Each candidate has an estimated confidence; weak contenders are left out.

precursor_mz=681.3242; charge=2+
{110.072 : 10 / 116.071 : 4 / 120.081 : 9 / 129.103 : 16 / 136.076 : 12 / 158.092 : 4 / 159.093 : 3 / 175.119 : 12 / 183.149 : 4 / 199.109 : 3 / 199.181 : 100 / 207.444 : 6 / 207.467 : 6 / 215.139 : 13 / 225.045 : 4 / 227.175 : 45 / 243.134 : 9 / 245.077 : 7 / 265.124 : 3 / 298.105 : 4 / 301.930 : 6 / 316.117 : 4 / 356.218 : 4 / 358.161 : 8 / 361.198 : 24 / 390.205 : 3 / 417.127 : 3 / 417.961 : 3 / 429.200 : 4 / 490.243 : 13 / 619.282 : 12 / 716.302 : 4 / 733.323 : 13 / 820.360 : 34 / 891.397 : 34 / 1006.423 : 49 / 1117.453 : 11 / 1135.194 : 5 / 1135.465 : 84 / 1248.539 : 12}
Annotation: 175.119 (y1) | 361.198 (y2) | 490.243 (y3) | 619.282 (y4) | 733.323 (y5) | 820.360 (y6) | 891.397 (y7) | 1006.423 (y8) | 1135.465 (y9) | 1248.539 (y10) | 227.175 (b2) | 356.218 (b3) | 158.092 (y1-17) | 716.302 (y5-17) | 358.161 (y5-18^2+) | 1117.453 (y9-18) | 199.181 (a2) | 215.139 (internal-LE-28) | 243.134 (internal-LE) | 245.077 (internal-ED) | 429.200 (internal-LEDA) | 159.093 (immonium W)
Candidate: ILEDASNEEWR, confident
Modified residues: none
Error: +5.8 ppm
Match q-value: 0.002
Protein: Uncharacterized protein (BJF96_g1840, A0A2J8DXG3)
Organism: Verticillium dahliae
Specificity: one end was not made by the enzyme
Order not fixed by the main ion series: none

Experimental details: Digested with trypsin. Fragmentation by HCD; spectra measured on Q Exactive.